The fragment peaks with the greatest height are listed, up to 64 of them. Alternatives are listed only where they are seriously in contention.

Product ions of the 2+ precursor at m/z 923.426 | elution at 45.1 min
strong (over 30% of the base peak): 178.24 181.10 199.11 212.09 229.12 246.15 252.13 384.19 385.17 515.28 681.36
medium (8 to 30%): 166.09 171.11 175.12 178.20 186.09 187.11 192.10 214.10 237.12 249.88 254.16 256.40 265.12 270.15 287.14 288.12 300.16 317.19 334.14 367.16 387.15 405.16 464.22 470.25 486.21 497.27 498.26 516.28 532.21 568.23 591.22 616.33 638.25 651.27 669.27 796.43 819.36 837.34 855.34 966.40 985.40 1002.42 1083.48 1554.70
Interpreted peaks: 515.28 (y5), 384.19 (int(PTAN)), 246.15 (y2), 252.13 (int(PTA-18)), 229.12 (y2-17), 405.16 (int(TSTD)), 265.12 (b2), 237.12 (a2), 616.33 (y6), 855.34 (b8), 270.15 (int(PTA)), 498.26 (y5-17), 651.27 (b6-18), 1002.42 (b9), 568.23 (b5), 1083.48 (b10-18), 334.14 (b3-18), 837.34 (b8-18), 497.27 (y5-18), 300.16 (y3-17), 669.27 (b6), 317.19 (y3)
Best hit: YTSTDTADFVETPTANI (0.99)
Share of listed intensity explained: 44% | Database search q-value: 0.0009 | Neutral mass: 1844.837 Da

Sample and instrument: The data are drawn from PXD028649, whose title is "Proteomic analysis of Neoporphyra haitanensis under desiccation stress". Sample: Pyropia haitanensis. Recorded for this sample: material: thalli; treatment: desiccation to 5% relative water content. Enzyme used for proteolysis: trypsin. Note that the data were acquired on Orbitrap Fusion Lumos with HCD fragmentation.